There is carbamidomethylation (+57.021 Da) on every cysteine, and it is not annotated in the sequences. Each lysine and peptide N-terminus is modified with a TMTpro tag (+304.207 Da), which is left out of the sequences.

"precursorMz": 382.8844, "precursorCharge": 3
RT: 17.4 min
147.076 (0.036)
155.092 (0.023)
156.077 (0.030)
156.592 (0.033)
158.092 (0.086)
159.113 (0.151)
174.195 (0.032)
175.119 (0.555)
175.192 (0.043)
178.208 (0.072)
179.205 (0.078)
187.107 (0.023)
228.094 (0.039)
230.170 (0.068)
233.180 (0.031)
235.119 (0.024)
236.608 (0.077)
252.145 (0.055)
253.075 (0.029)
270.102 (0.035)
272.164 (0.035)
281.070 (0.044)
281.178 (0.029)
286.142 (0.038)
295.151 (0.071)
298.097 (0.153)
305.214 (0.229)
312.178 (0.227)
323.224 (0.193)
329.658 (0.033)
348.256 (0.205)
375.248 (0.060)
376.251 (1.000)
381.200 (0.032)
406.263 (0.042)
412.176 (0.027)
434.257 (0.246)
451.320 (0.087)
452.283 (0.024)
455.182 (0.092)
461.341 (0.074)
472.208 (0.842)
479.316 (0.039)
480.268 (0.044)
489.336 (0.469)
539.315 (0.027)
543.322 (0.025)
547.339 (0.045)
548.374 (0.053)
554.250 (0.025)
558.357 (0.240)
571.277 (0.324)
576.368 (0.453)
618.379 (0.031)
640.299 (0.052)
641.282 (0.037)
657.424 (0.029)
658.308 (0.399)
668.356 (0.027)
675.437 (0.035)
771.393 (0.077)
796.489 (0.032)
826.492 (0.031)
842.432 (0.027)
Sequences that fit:
* ALSVCHR (99%)
Mods: only the fixed ones
Chemical formula: C42[13C]7H84N14[15N]2O13S
Theoretical neutral mass: 1145.6300 Da
Mass error: +1.2 ppm
Cleavages seen: 6 of 6
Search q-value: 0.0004
Protein: Succinate dehydrogenase cytochrome b560 subunit, mitochondrial (Sdhc, Q9CZB0)
Position in protein: 66-72
Organism: Mus musculus
Specificity: one end was not made by the enzyme
Peaks accounted for:
  156.592 y2++
  158.092 y1-NH3
  159.113 internal-SV-CO
  175.119 y1
  187.107 internal-SV
  228.094 y3-NH3++
  236.608 y3++
  270.102 internal-CH-CO
  286.142 y4++
  295.151 y2-NH3
  298.097 internal-CH
  305.214 tag ion
  312.178 y2
  329.658 y5++
  348.256 a1
  376.251 b1
  455.182 y3-NH3
  461.341 a2
  472.208 y3
  489.336 b2
  548.374 a3
  554.250 y4-NH3
  558.357 b3-H2O
  571.277 y4
  576.368 b3
  640.299 y5-H2O
  641.282 y5-NH3
  657.424 b4-H2O
  658.308 y5
  675.437 b4
  771.393 y6

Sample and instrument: The specimen is from Mus musculus. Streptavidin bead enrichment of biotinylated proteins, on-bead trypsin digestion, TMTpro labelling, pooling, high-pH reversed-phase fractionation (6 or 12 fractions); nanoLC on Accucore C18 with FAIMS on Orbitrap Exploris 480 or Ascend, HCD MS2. Sample conditions: extract: streptavidin-enriched biotinylated proteins; fraction: fraction 10. The digesting enzyme was trypsin. Acquired with HCD fragmentation.